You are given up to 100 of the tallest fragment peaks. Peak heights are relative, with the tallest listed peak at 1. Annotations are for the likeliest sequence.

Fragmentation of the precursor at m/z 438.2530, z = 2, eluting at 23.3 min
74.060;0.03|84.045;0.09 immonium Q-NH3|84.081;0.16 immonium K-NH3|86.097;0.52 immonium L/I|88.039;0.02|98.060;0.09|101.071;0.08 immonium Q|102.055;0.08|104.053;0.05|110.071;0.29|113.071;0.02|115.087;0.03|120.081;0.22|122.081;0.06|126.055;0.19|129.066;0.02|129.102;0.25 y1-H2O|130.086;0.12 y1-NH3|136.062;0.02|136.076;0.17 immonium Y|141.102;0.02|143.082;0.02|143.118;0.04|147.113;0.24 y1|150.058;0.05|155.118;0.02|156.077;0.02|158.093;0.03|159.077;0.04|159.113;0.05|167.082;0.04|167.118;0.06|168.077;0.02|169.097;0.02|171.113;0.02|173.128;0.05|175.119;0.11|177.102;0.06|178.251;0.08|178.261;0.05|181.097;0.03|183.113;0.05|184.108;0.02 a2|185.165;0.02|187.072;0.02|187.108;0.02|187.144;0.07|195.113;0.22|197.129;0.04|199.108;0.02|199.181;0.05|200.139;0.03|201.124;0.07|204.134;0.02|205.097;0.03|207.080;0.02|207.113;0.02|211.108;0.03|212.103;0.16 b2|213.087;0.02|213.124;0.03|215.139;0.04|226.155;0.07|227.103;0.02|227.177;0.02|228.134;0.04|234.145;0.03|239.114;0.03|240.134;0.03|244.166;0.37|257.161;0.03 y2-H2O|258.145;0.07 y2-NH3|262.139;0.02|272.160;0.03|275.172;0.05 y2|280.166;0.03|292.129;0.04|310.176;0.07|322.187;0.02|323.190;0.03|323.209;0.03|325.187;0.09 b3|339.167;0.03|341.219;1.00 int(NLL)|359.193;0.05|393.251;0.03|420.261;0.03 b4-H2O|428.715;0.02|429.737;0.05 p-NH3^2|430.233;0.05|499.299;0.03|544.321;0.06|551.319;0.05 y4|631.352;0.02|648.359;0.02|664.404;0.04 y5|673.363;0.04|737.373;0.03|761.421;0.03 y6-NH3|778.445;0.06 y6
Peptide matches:
  PNLLYQK (95%)
Elemental formula: C41H66N10O11
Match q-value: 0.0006
Source protein: G patch domain-containing protein 4 (GPATCH4, Q5T3I0)
Protein positions: 102-108
Taxon: Homo sapiens
Order not shown by the fragments: L4-Y5

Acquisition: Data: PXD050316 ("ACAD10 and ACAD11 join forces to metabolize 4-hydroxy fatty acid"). The sample was taken from Homo sapiens. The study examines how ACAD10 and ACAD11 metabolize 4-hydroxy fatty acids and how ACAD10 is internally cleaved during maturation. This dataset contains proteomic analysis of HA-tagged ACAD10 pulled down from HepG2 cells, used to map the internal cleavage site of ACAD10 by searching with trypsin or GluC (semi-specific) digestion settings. Sample conditions: material: cell lysate affinity pull-down; extract: anti-HA pull-down. Digestion: trypsin. The spectra come from Orbitrap Fusion Lumos, and fragmentation was by HCD.